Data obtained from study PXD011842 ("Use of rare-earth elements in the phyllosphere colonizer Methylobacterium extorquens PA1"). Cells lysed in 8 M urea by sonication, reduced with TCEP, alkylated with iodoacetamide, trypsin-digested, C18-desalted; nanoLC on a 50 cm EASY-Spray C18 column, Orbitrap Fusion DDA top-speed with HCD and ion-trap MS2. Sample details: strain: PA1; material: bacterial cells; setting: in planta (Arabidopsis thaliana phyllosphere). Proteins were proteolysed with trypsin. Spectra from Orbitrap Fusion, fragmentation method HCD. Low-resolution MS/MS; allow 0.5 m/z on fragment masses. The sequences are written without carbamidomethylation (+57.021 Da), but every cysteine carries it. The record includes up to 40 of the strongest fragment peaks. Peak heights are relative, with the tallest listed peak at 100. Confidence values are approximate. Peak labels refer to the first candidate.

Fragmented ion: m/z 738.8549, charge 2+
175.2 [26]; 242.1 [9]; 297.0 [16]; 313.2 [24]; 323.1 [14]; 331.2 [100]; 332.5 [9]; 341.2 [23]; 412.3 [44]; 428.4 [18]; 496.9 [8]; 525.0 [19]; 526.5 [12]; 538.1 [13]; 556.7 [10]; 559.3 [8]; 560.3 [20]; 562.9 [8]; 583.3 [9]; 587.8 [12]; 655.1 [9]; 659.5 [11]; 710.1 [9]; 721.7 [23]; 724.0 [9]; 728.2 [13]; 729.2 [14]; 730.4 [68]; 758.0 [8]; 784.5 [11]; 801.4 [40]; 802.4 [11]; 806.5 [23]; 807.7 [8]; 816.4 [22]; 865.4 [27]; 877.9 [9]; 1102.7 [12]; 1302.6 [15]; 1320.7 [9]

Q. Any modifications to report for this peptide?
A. Yes: cyclisation to pyroglutamate on the N-terminus.

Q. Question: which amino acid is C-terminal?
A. It is arginine (R).

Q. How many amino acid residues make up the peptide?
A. The peptide has 13 residues.

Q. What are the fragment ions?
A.
  175.2 y1+
  331.2 y2+
  341.2 b4+
  412.3 b5+
  526.5 b6+
  801.4 b8+
  1302.6 b12+
  428.4 y3-H2O+
  559.3 y4-H2O+
  659.5 y5-NH3+
  806.5 y6-NH3+
  323.1 b4-H2O+
  784.5 b8-NH3+
  242.1 a3+
  313.2 a4+ or y2-H2O+
  802.4 b8+ isotope

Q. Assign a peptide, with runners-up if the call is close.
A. [Gln->pyro-Glu]-QASAANQFVMDRR
Reliability: confident, 99%

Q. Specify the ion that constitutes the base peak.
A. m/z 331.2 is due to y2+, that is, the last 2 residues (RR), charge 1+.

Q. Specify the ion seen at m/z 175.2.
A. m/z 175.2 is due to y1+, that is, the last residue (R), charge 1+.

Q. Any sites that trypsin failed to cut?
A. The number of missed sites is 1: after R12.